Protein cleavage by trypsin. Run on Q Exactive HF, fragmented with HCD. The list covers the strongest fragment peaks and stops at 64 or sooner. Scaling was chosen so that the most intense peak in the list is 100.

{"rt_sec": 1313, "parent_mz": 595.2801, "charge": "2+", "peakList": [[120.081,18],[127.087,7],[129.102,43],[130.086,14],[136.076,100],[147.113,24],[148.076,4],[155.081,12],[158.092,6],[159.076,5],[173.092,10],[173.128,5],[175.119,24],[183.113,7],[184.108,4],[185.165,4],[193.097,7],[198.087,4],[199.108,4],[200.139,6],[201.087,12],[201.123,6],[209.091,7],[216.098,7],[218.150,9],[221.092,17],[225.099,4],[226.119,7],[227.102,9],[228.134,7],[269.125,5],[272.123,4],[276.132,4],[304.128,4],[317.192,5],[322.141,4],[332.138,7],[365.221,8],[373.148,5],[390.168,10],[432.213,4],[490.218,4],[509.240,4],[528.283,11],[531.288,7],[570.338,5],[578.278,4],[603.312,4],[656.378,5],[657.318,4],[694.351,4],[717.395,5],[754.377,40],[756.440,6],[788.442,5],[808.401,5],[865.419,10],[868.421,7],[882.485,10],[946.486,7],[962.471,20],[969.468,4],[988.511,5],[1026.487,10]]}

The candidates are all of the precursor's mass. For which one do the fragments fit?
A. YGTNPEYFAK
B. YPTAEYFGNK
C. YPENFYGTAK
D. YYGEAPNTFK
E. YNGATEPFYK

Selected: A, YGTNPEYFAK.

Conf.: almost certain, 99%
Assignments: y1 at 147.113, y2 at 218.150, y3 at 365.221, y4 at 528.283, y6 at 754.377, y7 at 868.421, y8 at 969.468, y9 at 1026.487, b2 at 221.092, b3 at 322.141, y1-H2O at 129.102, y1-NH3 at 130.086, y2-H2O at 200.139, y2-NH3 at 201.123, b3-H2O at 304.128, a2 at 193.097, internal GT at 159.076, internal TN-H2O at 198.087, internal PE-CO at 199.108, internal PE-H2O at 209.091, internal TN at 216.098, internal PE at 227.102, internal PEY at 390.168, imm. F at 120.081, imm. Y at 136.076